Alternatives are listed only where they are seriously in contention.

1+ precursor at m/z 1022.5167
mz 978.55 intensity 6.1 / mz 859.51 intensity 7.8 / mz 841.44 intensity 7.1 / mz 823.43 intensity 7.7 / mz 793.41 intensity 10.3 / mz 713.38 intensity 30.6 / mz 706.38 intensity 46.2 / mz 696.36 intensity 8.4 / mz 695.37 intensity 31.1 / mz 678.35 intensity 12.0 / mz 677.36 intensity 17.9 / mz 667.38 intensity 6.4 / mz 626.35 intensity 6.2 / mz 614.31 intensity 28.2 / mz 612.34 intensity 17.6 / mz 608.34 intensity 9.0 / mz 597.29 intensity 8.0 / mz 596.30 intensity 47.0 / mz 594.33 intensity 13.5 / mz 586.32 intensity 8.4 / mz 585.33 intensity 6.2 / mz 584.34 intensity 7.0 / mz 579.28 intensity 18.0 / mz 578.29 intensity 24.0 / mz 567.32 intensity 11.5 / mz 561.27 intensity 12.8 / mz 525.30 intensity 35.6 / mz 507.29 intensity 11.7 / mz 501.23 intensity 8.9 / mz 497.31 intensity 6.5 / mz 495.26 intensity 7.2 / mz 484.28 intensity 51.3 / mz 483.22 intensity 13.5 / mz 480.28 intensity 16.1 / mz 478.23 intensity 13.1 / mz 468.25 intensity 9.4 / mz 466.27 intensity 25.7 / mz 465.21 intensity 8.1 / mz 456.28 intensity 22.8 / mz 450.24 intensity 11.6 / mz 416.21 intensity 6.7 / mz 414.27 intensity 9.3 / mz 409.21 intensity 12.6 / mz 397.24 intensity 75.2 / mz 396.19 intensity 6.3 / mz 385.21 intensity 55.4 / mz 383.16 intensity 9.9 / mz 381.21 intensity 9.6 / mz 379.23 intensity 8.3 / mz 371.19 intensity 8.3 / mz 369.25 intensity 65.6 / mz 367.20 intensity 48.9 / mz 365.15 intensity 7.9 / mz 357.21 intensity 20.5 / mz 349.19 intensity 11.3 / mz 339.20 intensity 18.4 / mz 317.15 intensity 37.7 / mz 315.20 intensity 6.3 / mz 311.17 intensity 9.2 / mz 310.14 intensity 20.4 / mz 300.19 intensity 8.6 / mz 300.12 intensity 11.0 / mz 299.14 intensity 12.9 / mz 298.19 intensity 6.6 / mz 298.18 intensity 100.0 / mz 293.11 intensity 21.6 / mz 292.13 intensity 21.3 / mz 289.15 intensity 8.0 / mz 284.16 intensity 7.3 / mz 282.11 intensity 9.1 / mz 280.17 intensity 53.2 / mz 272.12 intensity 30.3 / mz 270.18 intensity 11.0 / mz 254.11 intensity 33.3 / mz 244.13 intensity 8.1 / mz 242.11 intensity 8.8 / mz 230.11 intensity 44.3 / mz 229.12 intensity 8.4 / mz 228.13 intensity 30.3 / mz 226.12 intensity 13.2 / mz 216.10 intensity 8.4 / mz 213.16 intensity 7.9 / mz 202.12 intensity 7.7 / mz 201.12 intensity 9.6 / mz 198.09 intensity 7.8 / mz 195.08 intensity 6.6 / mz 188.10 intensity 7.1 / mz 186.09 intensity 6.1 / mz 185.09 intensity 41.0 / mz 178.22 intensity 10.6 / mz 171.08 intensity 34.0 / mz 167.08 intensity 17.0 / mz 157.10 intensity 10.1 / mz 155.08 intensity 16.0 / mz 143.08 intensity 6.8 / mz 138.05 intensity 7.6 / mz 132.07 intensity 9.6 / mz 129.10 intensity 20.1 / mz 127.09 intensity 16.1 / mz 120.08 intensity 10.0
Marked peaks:
- 298.18: PSL internal
- 397.24: PSLV internal
- 385.21: SPSL internal
- 280.17: PSL-H2O internal
- 596.30: b6-H2O
- 706.38: y6
- 230.11: b2
- 317.15: b3
- 525.30: PSLVQ internal
- 254.11: SPS-H2O internal
- 695.37: b7-H2O
- 713.38: b7
- 272.12: SPS internal
- 614.31: b6
- 292.13: y2-H2O
- 310.14: y2
- 483.22: b5-H2O
- 409.21: y3
- 793.41: y7
- 501.23: b5
- 300.19: SLV internal
- 586.32: a6
- 696.36: b7-NH3
- 289.15: a3
- 597.29: b6-NH3
- 202.12: a2
- 823.43: b8-H2O
- 841.44: b8
- 396.19: b4-H2O
Putative peptide: TQSPSLVQY 0.99
Elemental formula: C45H71N11O16
Mass error: +1.4 ppm
Backbone bonds with an ion: 6 of 8
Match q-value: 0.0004
Organism: Homo sapiens
Precursor neutral mass: 1021.509 Da
Residues the ladder does not order: T1-Q2, P4-S5

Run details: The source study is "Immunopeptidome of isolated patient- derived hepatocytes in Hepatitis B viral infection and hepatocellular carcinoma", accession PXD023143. Origin (species): Homo sapiens. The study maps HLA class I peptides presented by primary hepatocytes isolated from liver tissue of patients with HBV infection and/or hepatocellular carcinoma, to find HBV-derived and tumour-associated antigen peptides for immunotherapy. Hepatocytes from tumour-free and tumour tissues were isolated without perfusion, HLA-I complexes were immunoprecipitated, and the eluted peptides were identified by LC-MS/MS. The peptides were analyzed without enzymatic digestion. How were the spectra acquired? On Orbitrap Fusion Lumos, using HCD.